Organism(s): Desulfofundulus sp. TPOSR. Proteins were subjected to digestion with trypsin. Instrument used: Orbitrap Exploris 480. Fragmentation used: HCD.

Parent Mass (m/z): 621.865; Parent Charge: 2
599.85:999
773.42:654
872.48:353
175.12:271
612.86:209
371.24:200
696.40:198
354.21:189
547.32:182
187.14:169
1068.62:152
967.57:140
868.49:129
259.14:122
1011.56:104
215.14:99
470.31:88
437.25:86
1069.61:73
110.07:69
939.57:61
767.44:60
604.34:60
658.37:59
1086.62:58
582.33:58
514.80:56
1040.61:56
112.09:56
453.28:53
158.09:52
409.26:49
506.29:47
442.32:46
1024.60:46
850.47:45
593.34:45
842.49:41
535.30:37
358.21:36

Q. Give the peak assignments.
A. 175.12: y1 +R, 547.32: y5, 773.42: y7 +PE, 872.48: y8 +V, 514.80: y9++ +R, 215.14: b2 +TL, 371.24: b3 +R, 470.31: b4 +V, 696.40: b6 +PE, 767.44: b7 +A, 868.49: b8 +T, 967.57: b9 +V, 1068.62: b10 +T, 158.09: y1-NH3, 259.14: y2-NH3, 358.21: y3-NH3, 1011.56: y9-NH3, 506.29: y9-NH3++, 354.21: b3-NH3, 453.28: b4-NH3, 850.47: b8-H2O, 187.14: a2, 442.32: a4, 939.57: a9, 1040.61: a10, 612.86: precursor-H2O++, 112.09: R-NH3 immonium

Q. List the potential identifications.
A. TLRVPEATVTR
Est. probability: 99%